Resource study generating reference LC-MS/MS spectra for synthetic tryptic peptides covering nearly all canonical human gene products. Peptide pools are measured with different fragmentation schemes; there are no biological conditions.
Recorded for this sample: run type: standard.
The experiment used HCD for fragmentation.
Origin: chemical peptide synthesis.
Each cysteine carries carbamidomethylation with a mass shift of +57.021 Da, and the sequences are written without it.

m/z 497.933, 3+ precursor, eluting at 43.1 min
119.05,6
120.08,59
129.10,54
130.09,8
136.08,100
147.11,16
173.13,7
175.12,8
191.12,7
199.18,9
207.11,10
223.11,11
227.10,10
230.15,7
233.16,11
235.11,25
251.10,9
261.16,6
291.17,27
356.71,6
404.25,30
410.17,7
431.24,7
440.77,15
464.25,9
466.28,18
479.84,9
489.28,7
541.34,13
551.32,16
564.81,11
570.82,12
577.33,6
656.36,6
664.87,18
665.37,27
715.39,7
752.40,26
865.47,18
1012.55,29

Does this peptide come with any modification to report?
The answer is no.

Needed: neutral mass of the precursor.
The neutral mass is 1490.777 Da, from (m/z − 1.00728) × 3.

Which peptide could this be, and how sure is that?
  YSTKFLSNFLGSK - 99%

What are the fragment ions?
120.08 imm. F; 129.10 y1-H2O; 130.09 y1-NH3; 136.08 imm. Y; 147.11 y1; 223.11 a2; 230.15 int(TK); 233.16 int(FL-CO); 251.10 b2; 261.16 int(FL); 291.17 y3; 404.25 y4; 464.25 int(STKF); 551.32 y5; 570.82 y10²⁺; 656.36 y12-NH3²⁺; 664.87 y12²⁺; 665.37 y6; 752.40 y7; 865.47 y8; 1012.55 y9